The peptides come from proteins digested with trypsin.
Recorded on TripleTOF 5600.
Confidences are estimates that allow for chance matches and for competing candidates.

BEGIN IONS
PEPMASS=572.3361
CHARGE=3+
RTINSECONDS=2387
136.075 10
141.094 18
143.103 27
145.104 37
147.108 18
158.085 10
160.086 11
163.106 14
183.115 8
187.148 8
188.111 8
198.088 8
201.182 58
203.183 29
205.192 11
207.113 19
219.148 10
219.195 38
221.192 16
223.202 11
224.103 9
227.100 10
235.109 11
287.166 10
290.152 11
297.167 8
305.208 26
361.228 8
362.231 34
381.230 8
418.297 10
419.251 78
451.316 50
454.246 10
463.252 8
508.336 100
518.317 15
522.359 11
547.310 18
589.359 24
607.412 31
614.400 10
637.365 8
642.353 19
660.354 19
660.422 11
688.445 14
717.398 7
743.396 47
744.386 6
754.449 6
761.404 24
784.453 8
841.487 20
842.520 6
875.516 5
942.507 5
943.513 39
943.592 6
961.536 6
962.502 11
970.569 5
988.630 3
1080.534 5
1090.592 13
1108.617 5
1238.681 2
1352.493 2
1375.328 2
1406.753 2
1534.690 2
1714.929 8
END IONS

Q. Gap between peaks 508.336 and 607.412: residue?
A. A gap of 99.076 fits valine (V), residue mass 99.068.

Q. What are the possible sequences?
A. [iTRAQ8plex]-GGPGSTLSFVGK[iTRAQ8plex]
Reliability: 99%

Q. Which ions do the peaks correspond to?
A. 451.316 y1+; 508.336 y2+; 607.412 y3+; 362.231 b1+; 419.251 b2+; 660.354 b5+; 761.404 b6+; 961.536 b8+; 642.353 b5-H2O+; 743.396 b6-H2O+; 943.513 b8-H2O+; 1090.592 b9-H2O+; 305.208 whole tag

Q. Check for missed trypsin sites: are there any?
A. The peptide contains none.

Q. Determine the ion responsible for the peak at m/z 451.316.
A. At m/z 451.316: y1+, corresponding to the last residue (K), charge 1+.